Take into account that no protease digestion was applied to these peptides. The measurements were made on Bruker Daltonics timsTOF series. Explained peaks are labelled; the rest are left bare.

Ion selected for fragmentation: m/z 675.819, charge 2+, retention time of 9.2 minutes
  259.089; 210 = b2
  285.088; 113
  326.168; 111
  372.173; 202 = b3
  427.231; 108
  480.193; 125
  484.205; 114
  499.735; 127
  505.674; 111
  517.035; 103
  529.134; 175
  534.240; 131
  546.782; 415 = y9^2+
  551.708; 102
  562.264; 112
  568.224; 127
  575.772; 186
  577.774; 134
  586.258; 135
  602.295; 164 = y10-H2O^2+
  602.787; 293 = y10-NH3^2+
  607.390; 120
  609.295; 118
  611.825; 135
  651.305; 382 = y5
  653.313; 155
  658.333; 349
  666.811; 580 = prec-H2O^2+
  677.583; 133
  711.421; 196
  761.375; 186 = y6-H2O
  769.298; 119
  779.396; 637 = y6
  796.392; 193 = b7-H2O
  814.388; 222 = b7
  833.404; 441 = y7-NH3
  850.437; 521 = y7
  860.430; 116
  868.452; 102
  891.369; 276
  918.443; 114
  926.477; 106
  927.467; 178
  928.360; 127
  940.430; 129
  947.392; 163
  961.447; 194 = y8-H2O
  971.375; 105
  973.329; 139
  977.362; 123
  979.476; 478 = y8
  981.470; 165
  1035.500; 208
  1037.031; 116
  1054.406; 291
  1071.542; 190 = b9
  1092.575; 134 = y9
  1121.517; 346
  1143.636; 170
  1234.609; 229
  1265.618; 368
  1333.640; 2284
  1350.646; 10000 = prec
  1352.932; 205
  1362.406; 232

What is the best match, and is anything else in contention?
EEIEAKNKENF
Confidence: 90%

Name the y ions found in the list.
y5, y6, y7, y8 and y9.